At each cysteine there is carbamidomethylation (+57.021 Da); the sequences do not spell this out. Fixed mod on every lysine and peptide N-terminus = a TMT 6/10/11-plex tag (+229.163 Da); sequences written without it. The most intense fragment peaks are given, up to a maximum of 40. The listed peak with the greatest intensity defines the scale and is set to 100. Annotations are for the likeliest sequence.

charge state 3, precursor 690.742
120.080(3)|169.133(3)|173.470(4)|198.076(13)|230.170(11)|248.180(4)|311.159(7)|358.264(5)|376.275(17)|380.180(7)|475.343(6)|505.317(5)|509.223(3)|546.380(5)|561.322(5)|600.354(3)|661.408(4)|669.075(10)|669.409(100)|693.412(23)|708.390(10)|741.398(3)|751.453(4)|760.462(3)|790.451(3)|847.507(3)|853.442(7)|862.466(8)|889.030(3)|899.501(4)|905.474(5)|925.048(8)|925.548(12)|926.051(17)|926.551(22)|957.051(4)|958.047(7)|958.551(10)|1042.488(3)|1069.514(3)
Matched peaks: 376.28 = y1 +K, 505.32 = y2 +E, 847.51 = y10^2, 358.26 = y1-18, 669.41 = prec-64^3, 230.17 = whole tag
Interpretation: M(ox)VELLYVKDEK
Probability: 90%
Modifications: oxidation on M1 | Explained intensity: 37% | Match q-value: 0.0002 | Source protein: Fatty acid synthase subunit beta (CTHT_0037750, G0S867) | Location: 939-949 | Organism: Chaetomium thermophilum | Measured neutral mass: 2069.204 Da | Order not fixed by the main ion series: V2-D9

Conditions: The sample comes from Thermochaetoides thermophila. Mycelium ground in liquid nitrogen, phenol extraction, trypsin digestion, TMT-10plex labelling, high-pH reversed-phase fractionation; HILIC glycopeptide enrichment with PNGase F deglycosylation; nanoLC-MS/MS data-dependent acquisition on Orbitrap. The sample: strain: CGMCC 3.17990; material: mycelium; medium: CCM medium; time: 3 days growth; temperature: 30, 50 and 55 °C mixed in one TMT set; fraction: 3. The digest was prepared with trypsin. Fragmentation by HCD; spectra measured on Q Exactive Plus.